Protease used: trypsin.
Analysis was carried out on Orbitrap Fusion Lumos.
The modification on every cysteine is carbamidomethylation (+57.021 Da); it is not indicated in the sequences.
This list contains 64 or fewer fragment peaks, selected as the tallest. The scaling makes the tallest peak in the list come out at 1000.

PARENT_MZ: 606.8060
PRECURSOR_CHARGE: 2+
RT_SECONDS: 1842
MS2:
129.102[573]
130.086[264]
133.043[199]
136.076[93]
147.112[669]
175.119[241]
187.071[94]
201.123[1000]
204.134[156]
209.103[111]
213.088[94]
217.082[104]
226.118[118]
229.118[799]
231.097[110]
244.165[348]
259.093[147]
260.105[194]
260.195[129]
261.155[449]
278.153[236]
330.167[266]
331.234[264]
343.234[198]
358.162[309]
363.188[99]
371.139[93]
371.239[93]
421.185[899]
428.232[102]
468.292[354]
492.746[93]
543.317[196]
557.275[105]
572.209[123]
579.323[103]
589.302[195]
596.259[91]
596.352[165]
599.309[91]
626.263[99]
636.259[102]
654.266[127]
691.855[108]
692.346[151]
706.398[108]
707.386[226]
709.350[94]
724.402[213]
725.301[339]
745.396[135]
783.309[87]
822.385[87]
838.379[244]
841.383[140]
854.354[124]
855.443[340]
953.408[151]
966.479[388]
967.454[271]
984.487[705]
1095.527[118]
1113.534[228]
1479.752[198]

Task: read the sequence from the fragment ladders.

With a charge of 2+, the precursor at m/z 606.8060 amounts to 1211.597 Da as a neutral molecule.

y ladder, starting at 19.018 for water plus a proton, read from the C-terminus:
y1 147.112: +128.094 = K
y2 260.195: +113.083 = L/I
y3 331.234: +71.039 = A
y4 468.292: +137.058 = H
y5 596.352: +128.060 = Q
y6 724.402: +128.050 = Q
y7 855.443: +131.041 = M
y8 984.487: +129.044 = E
y9 1113.534: +129.047 = E
Gap between the last y ion and the whole peptide (MH+): 99.07 = V

From the N-terminus, the b series, with one proton (1.007) as its origin:
b2 229.118: +228.111 = tentatively D + L/I, or E + V, or M + P, order unknown
b3 358.162: +129.044 = E
b ion 953.408: +595.246 = a gap, not read here
Subtracting water and the last b ion from MH+: 241.19 = tentatively K + L/I, order unknown

Match: VEEMQQHAIK, calculated mass 1211.597 Da. The ladders do not distinguish L from I.

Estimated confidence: high
Peak annotations:
mz,ion
129.102,y1-H2O+
130.086,y1-NH3+
147.112,y1+
201.123,a2+
209.103,int(HA)
229.118,b2+
231.097,int(EE-CO)
259.093,int(EE)
260.105,int(MQ)
260.195,y2+
330.167,a3+
331.234,y3+
358.162,b3+
428.232,y7++
468.292,y4+
492.746,y8++
557.275,y9++
579.323,y5-NH3+
596.352,y5+
707.386,y6-NH3+
724.402,y6+
855.443,y7+
953.408,b8+
966.479,y8-H2O+
967.454,y8-NH3+
984.487,y8+
1095.527,y9-H2O+
1113.534,y9+